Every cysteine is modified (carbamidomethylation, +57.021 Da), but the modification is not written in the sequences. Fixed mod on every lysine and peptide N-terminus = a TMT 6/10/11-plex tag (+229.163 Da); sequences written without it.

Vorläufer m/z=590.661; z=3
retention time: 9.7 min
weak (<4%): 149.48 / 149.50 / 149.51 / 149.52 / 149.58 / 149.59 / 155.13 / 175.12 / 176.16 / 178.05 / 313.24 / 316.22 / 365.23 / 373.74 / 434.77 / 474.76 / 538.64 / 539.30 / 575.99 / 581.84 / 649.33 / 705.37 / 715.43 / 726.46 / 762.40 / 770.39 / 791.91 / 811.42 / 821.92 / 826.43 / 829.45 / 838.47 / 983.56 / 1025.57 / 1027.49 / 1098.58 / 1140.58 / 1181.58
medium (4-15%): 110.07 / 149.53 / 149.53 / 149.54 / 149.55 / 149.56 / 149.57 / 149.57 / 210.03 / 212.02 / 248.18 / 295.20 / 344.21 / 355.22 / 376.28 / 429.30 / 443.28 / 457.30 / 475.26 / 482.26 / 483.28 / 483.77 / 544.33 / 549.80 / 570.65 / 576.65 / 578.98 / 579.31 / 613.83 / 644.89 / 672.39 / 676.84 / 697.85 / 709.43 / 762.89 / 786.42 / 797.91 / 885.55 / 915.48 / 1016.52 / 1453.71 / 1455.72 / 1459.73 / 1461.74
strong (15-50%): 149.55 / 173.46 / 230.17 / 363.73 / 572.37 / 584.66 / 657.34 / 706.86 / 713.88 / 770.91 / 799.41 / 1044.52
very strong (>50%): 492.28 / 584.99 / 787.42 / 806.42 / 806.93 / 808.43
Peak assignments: y1 at 376.28 | y3^2 at 295.20 | y4 at 726.46 | y4^2 at 363.73 | y6 at 983.56 | y6^2 at 492.28 | y7 at 1098.58 | y7^2 at 549.80 | y8^2 at 613.83 | y9^2 at 657.34 | y10^2 at 713.88 | b1 at 344.21 | b2 at 457.30 | b3 at 544.33 | b4 at 672.39 | b5 at 787.42 | b6 at 915.48 | b7 at 1044.52 | b8 at 1181.58 | b10^2 at 697.85 | y3-17 at 572.37 | y4-17 at 709.43 | y4-17^2 at 355.22 | y5-17 at 838.47 | y6-18^2 at 483.28 | y6-17^2 at 483.77 | y10-17^2 at 705.37 | b5-17 at 770.39 | b7-17 at 1027.49 | a2 at 429.30 | a7 at 1016.52 | p-18^3 at 584.66 | p-17^3 at 584.99 | immonium H at 110.07 | intact tag at 230.17
Peptide call: NLSQDQEHGRK [high, 99%]
Cleavages seen: 9 of 10
Precursor neutral mass: 1768.961 Da
Order not shown by the fragments: G9-R10

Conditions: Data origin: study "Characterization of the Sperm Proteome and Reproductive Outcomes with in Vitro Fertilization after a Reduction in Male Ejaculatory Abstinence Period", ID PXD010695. The material is from Homo sapiens. Recorded for this sample: material: sperm from semen; clinical group: normal. Cleavage enzyme: trypsin. For these measurements the instrument was Orbitrap Fusion and fragmentation was done by HCD.